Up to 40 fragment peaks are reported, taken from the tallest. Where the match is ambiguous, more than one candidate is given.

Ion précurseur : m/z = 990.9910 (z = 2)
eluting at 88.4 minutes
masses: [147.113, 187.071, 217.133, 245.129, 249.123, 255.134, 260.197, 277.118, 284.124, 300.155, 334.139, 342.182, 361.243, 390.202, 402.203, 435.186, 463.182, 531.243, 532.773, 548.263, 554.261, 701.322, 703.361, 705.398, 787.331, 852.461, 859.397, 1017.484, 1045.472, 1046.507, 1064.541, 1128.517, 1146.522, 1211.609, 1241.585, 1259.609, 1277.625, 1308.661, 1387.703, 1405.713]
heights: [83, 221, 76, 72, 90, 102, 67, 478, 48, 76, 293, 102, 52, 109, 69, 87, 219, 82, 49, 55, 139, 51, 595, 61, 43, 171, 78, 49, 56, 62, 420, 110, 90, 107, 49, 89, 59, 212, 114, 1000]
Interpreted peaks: 147.113 y(1), 260.197 y(2), 361.243 y(3), 705.398 y(6), 852.461 y(7), 1064.541 y(9), 532.773 y(9)^2, 1211.609 y(10), 1308.661 y(11), 1405.713 y(12), 703.361 y(12)^2, 187.071 b(2), 334.139 b(3), 463.182 b(4), 1387.703 y(12)-H2O, 435.186 a(4), 217.133 internal-PF-CO, 245.129 internal-PF, 249.123 internal-EF-CO, 277.118 internal-EF, 342.182 internal-PPF, 390.202 internal-FEL, 554.261 internal-PPFPD
Best match: GEFELPPFPDFGTWTIK, confident
Theoretical neutral mass: 1979.9669 Da
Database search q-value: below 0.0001

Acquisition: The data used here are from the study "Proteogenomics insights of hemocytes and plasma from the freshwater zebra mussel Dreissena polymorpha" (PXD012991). This sample is of Dreissena polymorpha origin. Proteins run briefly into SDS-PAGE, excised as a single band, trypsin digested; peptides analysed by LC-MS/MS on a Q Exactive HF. Proteins were cut into peptides with trypsin.